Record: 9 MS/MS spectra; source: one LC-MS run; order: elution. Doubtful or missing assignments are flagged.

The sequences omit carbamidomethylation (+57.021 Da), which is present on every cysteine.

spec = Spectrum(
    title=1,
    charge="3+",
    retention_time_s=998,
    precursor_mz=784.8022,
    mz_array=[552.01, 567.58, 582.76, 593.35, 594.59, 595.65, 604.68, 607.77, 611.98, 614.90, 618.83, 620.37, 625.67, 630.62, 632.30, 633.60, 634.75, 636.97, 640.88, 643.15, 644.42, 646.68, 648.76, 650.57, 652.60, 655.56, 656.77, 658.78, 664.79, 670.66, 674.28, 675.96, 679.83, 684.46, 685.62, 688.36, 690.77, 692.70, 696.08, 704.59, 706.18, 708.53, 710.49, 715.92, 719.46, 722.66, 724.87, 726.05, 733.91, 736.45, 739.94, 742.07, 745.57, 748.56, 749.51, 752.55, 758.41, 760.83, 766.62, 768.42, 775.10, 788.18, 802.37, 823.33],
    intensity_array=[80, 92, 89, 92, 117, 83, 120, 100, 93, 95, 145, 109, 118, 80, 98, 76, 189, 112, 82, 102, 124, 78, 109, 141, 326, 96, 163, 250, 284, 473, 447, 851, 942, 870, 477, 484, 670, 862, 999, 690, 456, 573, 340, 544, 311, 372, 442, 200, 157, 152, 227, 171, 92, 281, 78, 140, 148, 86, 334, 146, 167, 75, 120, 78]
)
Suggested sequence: no reliable match

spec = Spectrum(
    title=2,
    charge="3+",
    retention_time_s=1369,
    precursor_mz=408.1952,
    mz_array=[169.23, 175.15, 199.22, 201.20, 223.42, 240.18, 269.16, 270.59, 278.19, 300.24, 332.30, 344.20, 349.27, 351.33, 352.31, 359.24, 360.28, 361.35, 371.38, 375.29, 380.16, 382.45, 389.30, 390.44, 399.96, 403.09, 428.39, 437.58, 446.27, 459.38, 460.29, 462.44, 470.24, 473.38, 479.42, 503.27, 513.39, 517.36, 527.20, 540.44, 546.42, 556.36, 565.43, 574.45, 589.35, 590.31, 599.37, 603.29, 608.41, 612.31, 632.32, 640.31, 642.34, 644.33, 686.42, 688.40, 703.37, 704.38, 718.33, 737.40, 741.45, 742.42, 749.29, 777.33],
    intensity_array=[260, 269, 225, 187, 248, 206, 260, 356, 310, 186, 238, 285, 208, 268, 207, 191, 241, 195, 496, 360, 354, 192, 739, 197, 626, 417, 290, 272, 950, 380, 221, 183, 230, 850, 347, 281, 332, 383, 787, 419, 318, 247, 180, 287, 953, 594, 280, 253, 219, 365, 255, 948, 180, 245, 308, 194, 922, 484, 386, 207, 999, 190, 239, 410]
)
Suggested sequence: HMEELHPAMK (good)
Precursor mass error: +0.3 ppm | Backbone bonds with an ion: 6 of 9
Fragment assignments:
| m/z | ion |
|---|---|
| 278.19 | y2 |
| 349.27 | y3 |
| 175.15 | y3++ |
| 446.27 | y4 |
| 269.16 | b2 |
| 527.20 | b4 |
| 640.31 | b5 |
| 777.33 | b6 |
| 389.30 | b6++ |
| 437.58 | b7++ |
| 473.38 | b8++ |

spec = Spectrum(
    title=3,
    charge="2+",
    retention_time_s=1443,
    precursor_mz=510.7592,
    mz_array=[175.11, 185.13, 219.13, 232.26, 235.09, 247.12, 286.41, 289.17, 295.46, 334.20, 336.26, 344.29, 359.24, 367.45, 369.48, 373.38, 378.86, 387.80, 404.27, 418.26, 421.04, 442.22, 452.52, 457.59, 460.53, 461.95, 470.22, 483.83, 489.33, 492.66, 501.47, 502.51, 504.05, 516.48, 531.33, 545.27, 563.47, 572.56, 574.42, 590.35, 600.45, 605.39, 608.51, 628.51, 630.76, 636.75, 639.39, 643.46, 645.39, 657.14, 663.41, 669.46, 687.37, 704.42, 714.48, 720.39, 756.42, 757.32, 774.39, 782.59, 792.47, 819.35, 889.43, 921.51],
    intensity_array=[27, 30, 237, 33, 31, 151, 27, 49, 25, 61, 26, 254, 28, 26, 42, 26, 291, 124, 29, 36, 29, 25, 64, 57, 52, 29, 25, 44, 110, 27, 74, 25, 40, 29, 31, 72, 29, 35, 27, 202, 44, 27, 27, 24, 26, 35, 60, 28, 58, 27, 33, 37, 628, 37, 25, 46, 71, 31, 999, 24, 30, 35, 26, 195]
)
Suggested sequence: VFSPTAENR (firm)
Precursor mass error: +0.2 ppm | Backbone bonds with an ion: 8 of 8
Fragment assignments:
| m/z | ion |
|---|---|
| 175.11 | y1 |
| 289.17 | y2 |
| 418.26 | y3 |
| 489.33 | y4 |
| 590.35 | y5 |
| 687.37 | y6 |
| 344.29 | y6++ |
| 774.39 | y7 |
| 387.80 | y7++ |
| 921.51 | y8 |
| 247.12 | b2 |
| 334.20 | b3 |
| 756.42 | y7-H2O |
| 378.86 | y7-H2O++ |
| 219.13 | a2 |
| 704.42 | a7 |

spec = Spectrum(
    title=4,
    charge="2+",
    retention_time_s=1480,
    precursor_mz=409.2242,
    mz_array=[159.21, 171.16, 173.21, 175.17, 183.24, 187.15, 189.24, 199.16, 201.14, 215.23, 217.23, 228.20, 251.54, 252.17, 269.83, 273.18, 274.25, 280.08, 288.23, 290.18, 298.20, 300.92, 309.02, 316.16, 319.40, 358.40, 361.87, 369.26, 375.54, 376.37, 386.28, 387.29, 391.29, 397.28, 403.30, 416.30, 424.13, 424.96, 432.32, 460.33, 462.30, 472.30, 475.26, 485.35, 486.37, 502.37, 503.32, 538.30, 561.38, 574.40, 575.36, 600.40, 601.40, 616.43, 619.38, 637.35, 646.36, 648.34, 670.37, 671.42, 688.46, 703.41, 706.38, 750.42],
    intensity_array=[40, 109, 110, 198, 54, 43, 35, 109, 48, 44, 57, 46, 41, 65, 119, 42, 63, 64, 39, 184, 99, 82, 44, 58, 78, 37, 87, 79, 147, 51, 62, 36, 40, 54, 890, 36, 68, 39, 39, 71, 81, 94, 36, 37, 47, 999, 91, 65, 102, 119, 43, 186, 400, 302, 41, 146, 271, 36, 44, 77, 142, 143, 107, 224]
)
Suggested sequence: ESVVLDR (good)
Precursor mass error: -0.3 ppm | Backbone bonds with an ion: 6 of 6
Fragment assignments:
| m/z | ion |
|---|---|
| 175.17 | y1 |
| 290.18 | y2 |
| 403.30 | y3 |
| 502.37 | y4 |
| 601.40 | y5 |
| 688.46 | y6 |
| 217.23 | b2 |
| 316.16 | b3 |
| 273.18 | y2-NH3 |
| 386.28 | y3-NH3 |
| 485.35 | y4-NH3 |
| 670.37 | y6-H2O |
| 671.42 | y6-NH3 |
| 199.16 | b2-H2O |
| 298.20 | b3-H2O |
| 397.28 | b4-H2O |
| 288.23 | a3 |
| 503.32 | y4 isotope |

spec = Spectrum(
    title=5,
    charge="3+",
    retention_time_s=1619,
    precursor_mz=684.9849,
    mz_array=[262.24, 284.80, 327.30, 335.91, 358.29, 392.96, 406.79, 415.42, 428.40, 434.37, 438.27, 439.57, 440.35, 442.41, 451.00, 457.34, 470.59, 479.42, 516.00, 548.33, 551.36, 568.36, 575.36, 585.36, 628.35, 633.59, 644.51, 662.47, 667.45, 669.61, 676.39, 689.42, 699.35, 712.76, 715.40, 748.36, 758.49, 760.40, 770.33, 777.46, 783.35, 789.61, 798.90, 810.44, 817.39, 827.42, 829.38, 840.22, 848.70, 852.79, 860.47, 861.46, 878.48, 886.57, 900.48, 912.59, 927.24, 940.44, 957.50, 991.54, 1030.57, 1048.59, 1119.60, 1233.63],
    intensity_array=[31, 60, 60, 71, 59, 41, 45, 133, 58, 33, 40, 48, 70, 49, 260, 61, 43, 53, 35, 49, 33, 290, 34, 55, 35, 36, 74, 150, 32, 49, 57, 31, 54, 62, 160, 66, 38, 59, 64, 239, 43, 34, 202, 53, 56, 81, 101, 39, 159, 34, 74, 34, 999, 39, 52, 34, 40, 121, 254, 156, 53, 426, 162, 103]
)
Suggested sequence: no reliable match

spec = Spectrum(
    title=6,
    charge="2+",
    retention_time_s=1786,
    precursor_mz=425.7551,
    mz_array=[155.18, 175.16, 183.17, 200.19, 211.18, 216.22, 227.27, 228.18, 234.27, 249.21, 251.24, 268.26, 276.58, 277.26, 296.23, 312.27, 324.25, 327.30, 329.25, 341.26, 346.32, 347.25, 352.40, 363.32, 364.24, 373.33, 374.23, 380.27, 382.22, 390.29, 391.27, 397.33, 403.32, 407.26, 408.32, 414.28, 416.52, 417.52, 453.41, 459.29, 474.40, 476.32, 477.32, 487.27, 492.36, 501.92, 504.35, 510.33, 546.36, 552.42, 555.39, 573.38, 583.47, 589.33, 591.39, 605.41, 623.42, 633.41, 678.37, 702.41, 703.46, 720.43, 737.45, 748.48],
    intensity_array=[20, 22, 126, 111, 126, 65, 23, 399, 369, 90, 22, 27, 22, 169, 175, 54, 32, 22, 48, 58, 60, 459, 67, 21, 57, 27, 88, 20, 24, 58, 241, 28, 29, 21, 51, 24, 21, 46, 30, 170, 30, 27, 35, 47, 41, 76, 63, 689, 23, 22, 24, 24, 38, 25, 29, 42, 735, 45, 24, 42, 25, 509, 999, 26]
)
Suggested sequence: LNIYLSK (good)
Precursor mass error: -0.4 ppm | Backbone bonds with an ion: 5 of 6
Fragment assignments:
| m/z | ion |
|---|---|
| 234.27 | y2 |
| 347.25 | y3 |
| 510.33 | y4 |
| 623.42 | y5 |
| 737.45 | y6 |
| 228.18 | b2 |
| 341.26 | b3 |
| 504.35 | b4 |
| 329.25 | y3-H2O |
| 492.36 | y4-H2O |
| 605.41 | y5-H2O |
| 720.43 | y6-NH3 |
| 211.18 | b2-NH3 |
| 324.25 | b3-NH3 |
| 487.27 | b4-NH3 |
| 200.19 | a2 |
| 476.32 | a4 |

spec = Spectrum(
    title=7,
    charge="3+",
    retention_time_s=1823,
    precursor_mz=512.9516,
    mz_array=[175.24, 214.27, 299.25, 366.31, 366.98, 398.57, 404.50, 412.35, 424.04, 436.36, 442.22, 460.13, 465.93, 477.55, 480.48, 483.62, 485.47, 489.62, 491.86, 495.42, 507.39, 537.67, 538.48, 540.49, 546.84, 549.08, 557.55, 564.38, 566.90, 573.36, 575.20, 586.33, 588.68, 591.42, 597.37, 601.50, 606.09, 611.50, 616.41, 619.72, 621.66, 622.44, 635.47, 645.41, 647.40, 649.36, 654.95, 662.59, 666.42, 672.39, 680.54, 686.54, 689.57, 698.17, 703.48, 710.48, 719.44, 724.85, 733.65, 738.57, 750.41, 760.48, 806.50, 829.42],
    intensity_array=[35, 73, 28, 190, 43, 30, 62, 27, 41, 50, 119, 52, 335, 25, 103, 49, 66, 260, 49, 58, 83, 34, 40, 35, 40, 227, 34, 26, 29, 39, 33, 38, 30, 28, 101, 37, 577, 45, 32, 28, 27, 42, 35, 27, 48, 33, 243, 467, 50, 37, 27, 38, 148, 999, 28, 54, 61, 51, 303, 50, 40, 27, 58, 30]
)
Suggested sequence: AAALNHLDIWTRR (firm)
Precursor mass error: +0.6 ppm | Backbone bonds with an ion: 8 of 12
Fragment assignments:
| m/z | ion |
|---|---|
| 175.24 | y1 |
| 480.48 | y7++ |
| 549.08 | y8++ |
| 606.09 | y9++ |
| 662.59 | y10++ |
| 442.22 | y10+++ |
| 698.17 | y11++ |
| 465.93 | y11+++ |
| 733.65 | y12++ |
| 489.62 | y12+++ |
| 806.50 | b8 |
| 366.31 | y5++ or y8+++ |
| 507.39 | parent-H2O+++ |

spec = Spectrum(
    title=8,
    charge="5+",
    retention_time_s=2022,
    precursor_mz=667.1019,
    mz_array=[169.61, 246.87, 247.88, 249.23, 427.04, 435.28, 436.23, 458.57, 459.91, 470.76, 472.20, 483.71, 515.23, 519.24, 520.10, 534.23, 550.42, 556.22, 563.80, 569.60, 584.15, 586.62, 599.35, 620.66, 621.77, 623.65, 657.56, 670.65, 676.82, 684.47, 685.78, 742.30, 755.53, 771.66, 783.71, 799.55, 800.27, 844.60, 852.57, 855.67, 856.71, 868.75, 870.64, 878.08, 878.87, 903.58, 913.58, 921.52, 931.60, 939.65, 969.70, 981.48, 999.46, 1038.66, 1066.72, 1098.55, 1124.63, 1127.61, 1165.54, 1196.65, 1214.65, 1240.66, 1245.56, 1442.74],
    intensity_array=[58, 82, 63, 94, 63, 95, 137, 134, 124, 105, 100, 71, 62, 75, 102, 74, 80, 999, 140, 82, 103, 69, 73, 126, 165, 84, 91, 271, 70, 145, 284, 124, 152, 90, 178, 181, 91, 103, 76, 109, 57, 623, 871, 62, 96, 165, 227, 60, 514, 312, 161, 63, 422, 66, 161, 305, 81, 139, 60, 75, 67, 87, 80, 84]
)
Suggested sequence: unidentified

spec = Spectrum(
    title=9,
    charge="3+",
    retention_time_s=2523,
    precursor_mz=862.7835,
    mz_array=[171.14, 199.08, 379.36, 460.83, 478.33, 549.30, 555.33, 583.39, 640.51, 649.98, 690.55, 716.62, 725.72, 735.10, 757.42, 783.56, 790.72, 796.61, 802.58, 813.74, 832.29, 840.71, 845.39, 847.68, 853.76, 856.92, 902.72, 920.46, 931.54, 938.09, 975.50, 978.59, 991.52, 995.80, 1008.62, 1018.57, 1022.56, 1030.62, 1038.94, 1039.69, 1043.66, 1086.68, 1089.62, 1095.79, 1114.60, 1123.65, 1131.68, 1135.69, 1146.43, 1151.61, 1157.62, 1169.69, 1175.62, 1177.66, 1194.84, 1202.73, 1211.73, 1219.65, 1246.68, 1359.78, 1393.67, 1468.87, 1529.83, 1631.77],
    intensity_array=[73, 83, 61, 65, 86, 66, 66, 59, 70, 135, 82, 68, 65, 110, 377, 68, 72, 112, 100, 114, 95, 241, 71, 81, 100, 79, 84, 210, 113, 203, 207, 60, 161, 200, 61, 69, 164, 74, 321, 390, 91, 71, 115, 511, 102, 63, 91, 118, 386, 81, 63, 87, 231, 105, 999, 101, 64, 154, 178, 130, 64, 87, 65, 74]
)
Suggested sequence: VVPTLSDALDRLESVAYPLENER (firm)
Precursor mass error: -1.9 ppm | Backbone bonds with an ion: 11 of 22
Fragment assignments:
| m/z | ion |
|---|---|
| 757.42 | y6 |
| 920.46 | y7 |
| 460.83 | y7++ |
| 991.52 | y8 |
| 1177.66 | y10 |
| 902.72 | y15++ |
| 938.09 | y16++ |
| 995.80 | y17++ |
| 1038.94 | y18++ |
| 1095.79 | y19++ |
| 1146.43 | y20++ |
| 1194.84 | y21++ |
| 199.08 | b2 |
| 783.56 | b8 |
| 1086.68 | y19-H2O++ |
| 171.14 | a2 |
| 856.92 | parent-H2O+++ |

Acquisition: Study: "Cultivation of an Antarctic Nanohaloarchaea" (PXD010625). Sample conditions: run type: fraction series; organism: Candidatus Nanohaloarchaeum antarcticus with Halorubrum lacusprofundi (enrichment co-culture); material: cells (whole cell protein extract); extract: SDS-PAGE gel slice, in-gel trypsin digest; fraction: gel slice below 52 kDa. The protease used was trypsin. Acquisition was done on Orbitrap Fusion Lumos. Fragment tolerance: 0.5 m/z.